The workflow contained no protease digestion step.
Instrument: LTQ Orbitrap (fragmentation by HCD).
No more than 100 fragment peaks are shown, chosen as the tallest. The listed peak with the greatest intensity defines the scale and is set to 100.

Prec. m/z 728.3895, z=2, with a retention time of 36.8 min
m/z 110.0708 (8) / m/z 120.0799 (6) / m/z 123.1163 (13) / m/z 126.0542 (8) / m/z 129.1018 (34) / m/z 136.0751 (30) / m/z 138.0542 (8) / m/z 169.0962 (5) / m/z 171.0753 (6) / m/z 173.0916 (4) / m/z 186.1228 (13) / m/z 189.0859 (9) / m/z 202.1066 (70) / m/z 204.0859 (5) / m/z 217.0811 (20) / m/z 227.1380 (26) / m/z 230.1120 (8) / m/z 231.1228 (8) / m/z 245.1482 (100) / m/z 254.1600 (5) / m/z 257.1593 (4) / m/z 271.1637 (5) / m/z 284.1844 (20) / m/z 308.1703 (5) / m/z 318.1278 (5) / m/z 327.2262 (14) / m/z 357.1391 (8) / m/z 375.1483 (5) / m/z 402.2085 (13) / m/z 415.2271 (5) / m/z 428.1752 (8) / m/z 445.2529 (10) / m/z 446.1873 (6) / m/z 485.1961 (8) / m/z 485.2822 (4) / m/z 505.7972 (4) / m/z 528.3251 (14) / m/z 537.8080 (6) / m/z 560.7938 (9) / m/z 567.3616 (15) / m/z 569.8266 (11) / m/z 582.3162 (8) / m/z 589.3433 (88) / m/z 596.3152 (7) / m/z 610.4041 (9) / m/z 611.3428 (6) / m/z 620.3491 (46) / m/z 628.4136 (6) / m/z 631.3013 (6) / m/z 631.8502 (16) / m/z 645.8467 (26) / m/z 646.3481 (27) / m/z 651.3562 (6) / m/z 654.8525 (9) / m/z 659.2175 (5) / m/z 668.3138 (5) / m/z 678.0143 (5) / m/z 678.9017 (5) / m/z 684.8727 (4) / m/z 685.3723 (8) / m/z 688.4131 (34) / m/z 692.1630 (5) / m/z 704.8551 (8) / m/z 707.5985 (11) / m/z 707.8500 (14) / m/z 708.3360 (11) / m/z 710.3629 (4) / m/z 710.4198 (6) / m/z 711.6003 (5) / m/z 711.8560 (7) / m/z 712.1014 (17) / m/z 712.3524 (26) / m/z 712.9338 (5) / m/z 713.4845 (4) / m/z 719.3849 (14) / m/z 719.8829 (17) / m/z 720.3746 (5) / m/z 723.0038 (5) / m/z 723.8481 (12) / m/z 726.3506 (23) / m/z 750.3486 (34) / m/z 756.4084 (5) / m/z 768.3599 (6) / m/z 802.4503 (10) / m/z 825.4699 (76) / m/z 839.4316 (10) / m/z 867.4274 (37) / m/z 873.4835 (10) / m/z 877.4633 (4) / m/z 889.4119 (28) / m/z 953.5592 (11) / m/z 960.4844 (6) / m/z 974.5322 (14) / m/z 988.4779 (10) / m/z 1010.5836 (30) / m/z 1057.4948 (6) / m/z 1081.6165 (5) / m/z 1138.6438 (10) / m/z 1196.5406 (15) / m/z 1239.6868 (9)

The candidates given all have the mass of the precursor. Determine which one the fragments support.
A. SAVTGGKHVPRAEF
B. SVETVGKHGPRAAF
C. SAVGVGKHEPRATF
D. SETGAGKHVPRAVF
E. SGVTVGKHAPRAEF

Choice D, SETGAGKHVPRAVF. Matches among the b and y ions: 2 for A, 2 for B, 3 for C, 22 for D and 2 for E.

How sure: firm, 99%
Interpreted peaks: 589.3433 y5+, 825.4699 y7+, 620.3491 y12++, 867.4274 b9+, 750.3486 b8-H2O+, 688.4131 y6+, 1010.5836 y9+, 646.3481 b13++ isotope, 645.8467 b13++, 217.0811 b2+, 719.8829 precursor-H2O++ isotope, 719.3849 precursor-H2O++, 186.1228 internal-GK, 569.8266 y11++, 953.5592 y8+, 1138.6438 y11+, 839.4316 a9+, 189.0859 a2+, 1239.6868 y12+, 560.7938 b11++, 230.1120 internal-TGA, 110.0708 immonium H, 485.1961 b6-H2O+, 357.1391 b4-H2O+, 428.1752 b5-H2O+, 596.3152 b12++, 120.0799 immonium F, 611.3428 y12-H2O++, 631.3013 b7+, 446.1873 b5+, 768.3599 b8+, 254.1600 internal-PR, 1081.6165 y10+, 375.1483 b4+, 318.1278 b3+, 684.8727 y13++, 505.7972 y9++, 257.1593 internal-AGK